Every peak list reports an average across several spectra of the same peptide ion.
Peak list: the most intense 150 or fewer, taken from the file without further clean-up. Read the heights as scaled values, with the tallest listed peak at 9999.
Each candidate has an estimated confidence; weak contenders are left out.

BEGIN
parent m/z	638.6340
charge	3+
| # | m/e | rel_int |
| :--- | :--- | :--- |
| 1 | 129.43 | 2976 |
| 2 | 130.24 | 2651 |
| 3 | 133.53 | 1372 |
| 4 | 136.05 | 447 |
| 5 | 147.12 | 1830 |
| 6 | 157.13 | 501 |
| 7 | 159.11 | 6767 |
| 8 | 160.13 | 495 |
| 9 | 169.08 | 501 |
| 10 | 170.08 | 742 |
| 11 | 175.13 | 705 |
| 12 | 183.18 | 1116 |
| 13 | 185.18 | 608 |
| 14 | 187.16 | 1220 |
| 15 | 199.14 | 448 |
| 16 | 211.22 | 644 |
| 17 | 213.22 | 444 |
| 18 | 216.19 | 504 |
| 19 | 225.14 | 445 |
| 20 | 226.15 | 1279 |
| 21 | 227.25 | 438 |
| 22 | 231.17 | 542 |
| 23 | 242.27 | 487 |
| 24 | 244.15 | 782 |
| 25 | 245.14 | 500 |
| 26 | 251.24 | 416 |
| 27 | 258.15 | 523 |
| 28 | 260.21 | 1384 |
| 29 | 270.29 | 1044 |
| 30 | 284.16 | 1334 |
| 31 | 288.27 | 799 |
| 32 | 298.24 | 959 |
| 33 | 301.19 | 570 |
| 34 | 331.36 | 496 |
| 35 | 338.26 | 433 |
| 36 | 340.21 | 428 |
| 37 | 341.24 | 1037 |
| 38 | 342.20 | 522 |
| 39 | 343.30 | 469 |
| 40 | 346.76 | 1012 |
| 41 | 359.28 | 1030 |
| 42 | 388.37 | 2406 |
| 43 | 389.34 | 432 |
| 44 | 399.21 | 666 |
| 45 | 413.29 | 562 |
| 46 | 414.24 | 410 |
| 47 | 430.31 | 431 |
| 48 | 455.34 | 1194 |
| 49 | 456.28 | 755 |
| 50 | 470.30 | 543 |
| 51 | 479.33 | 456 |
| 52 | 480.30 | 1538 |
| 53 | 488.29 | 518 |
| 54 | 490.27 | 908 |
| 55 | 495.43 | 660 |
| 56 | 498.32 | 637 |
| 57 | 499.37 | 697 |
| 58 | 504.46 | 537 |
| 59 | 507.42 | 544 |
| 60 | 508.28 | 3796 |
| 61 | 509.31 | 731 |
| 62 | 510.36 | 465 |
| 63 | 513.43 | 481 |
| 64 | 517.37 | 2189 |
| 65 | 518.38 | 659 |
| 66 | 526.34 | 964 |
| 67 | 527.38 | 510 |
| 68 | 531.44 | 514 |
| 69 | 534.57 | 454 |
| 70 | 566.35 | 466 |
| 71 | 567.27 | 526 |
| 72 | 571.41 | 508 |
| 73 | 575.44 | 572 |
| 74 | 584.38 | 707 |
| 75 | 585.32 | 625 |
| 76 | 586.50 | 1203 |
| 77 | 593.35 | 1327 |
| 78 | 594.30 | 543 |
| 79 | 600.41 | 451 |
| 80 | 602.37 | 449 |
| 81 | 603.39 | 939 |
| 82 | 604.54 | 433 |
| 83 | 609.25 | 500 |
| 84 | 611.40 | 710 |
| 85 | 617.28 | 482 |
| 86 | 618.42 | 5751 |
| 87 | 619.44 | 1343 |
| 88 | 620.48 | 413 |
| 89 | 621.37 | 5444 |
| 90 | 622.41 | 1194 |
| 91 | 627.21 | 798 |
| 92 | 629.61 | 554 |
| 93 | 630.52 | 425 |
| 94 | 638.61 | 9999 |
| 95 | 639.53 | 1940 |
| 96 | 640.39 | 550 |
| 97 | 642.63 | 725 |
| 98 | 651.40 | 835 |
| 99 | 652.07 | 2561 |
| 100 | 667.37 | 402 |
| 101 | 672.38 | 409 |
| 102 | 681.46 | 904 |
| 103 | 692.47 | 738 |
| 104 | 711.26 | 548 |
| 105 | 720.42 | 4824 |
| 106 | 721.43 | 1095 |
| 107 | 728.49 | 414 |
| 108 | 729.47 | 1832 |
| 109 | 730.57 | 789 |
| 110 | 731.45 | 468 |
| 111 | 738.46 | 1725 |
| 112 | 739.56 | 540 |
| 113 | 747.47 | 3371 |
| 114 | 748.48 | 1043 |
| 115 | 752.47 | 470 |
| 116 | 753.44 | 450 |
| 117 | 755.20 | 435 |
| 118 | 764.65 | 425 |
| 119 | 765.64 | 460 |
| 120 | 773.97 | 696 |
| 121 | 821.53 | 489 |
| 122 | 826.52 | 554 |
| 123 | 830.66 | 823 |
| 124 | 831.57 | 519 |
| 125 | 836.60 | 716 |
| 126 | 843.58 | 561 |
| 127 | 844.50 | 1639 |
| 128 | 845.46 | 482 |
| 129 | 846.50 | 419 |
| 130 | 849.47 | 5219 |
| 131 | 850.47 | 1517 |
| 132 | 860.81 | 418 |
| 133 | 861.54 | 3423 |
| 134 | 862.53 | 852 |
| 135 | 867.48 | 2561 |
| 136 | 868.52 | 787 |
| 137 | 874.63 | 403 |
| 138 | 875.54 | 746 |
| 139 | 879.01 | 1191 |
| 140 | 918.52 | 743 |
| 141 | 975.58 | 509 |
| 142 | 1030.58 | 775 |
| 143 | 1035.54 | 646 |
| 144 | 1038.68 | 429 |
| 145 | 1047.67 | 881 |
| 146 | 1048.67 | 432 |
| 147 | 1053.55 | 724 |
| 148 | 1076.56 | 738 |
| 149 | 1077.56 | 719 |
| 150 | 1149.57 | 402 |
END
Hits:
1) EGDSHLVEWNETEGAIK 99%
Calculated monoisotopic mass: 1912.8803 Da
Explained intensity: 42%
Order not fixed by the main ion series: E1-G2, D3-H5, L6-V7
Assignments: 147.12 (y1), 260.21 (y2), 331.36 (y3), 388.37 (y4), 517.37 (y5), 618.42 (y6), 747.47 (y7), 861.54 (y8), 1047.67 (y9), 187.16 (b2), 526.34 (b5), 738.46 (b7), 867.48 (b8), 1053.55 (b9), 584.38 (b10²⁺), 242.27 (y2-H2O), 499.37 (y5-H2O), 600.41 (y6-H2O), 729.47 (y7-H2O), 284.16 (b3-H2O), 508.28 (b5-H2O), 621.37 (b6-H2O), 720.42 (b7-H2O), 849.47 (b8-H2O), 1035.54 (b9-H2O), 1149.57 (b10-H2O), 498.32 (a5), 611.40 (a6), 509.31 (b5-H2O isotope), 518.38 (y5 isotope), 619.44 (y6 isotope), 622.41 (b6-H2O isotope), 721.43 (b7-H2O isotope), 730.57 (y7-H2O isotope), 739.56 (b7 isotope), 748.48 (y7 isotope), 850.47 (b8-H2O isotope), 862.53 (y8 isotope), 868.52 (b8 isotope), 1048.67 (y9 isotope)

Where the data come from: Biological source: Zea mays. Method used for fragmentation: HCD. Fragments were measured at unit resolution, so match them within 0.5 m/z.